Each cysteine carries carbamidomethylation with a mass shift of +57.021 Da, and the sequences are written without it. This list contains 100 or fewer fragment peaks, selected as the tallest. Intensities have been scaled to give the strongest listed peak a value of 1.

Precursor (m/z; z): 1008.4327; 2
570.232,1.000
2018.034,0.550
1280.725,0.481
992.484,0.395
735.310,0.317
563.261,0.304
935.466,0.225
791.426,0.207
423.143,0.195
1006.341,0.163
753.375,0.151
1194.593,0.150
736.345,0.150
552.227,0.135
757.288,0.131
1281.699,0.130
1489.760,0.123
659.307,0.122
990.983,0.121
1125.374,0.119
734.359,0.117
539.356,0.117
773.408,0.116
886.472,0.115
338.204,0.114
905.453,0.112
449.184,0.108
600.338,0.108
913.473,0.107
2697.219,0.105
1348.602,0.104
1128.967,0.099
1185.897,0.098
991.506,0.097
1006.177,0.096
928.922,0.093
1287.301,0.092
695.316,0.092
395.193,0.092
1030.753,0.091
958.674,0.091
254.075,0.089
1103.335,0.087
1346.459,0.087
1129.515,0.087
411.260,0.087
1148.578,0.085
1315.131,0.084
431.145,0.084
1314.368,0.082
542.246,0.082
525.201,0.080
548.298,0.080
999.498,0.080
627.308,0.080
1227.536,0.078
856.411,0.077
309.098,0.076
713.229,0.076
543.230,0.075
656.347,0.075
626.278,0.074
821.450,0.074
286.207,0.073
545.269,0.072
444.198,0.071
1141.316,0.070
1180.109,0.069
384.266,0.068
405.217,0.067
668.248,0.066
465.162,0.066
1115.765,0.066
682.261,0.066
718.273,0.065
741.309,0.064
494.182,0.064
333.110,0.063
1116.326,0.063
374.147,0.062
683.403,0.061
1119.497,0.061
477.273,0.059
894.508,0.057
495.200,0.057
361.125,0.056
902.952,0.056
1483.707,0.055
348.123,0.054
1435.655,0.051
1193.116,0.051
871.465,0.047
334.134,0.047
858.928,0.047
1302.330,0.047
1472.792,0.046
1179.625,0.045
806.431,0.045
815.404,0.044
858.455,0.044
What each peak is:
mz,ion
423.14,b(4)
773.41,y(6)-17
905.45,y(7)
1348.60,y(10)
626.28,y(9)^2+
668.25,b(7)
494.18,b(5)
348.12,b(3)-18
1435.66,y(11)
Suggested sequence: DSYGASSPWCDYQLRPN [65%]

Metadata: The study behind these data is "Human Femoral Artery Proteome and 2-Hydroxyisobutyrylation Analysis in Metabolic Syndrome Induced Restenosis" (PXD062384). The sample analysed here came from Homo sapiens. The digestion used trypsin. The peptides were measured on timsTOF Pro. Charge deconvolution was applied to those fragments whose charge was readable.